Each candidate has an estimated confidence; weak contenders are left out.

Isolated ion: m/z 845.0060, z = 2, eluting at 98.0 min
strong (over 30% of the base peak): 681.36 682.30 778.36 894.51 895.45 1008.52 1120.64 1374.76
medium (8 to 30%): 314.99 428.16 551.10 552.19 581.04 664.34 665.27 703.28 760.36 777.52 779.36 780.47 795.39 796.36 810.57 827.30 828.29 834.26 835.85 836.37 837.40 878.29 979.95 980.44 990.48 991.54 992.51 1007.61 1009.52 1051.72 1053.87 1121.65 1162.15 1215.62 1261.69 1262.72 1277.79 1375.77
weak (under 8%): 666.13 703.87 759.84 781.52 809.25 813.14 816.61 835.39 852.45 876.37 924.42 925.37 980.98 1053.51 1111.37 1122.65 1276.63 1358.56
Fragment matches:
314.99 → y3 +PAK
428.16 → y4 +L
681.36 → y7 +PGV
780.47 → y8 +V
837.40 → y9 +G
894.51 → y10 +G
1007.61 → y11 +L
1120.64 → y12 +L
1276.63 → y14 +GV
795.39 → b9
852.45 → b10 +G
1008.52 → b12 +GV
1261.69 → b15 +PGV
1374.76 → b16 +L
876.37 → y10-18
552.19 → b7-17
665.27 → b8-17
778.36 → b9-17
990.48 → b12-18
991.54 → b12-17
664.34 → b8-18 or y7-17
835.85 → precursor-18^2
666.13 → b8-17 iso1
779.36 → b9-17 iso1
781.52 → y8 iso1
796.36 → b9 iso1
895.45 → y10 iso1
992.51 → b12-17 iso1
1009.52 → b12 iso1
1121.65 → y12 iso1
1262.72 → b15 iso1
1375.77 → b16 iso1
Peptide candidates:
#1 ANGGLGVLLGGVPGVLPAK (firm)
Calculated monoisotopic mass: 1687.9985 Da | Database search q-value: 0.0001 | Residues the ladder does not order: A1-L5, G6-V7, P13-V15, P17-K19

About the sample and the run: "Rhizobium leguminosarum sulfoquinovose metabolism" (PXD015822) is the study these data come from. The analysed material came from Rhizobium cf. leguminosarum. Experimental condition: material: whole cell lysate; treatment: sulfoquinovose. Proteolysis: trypsin. The instrument in this experiment was LTQ Orbitrap Elite; ions were fragmented by CID. Low-resolution MS/MS; allow 0.5 m/z on fragment masses.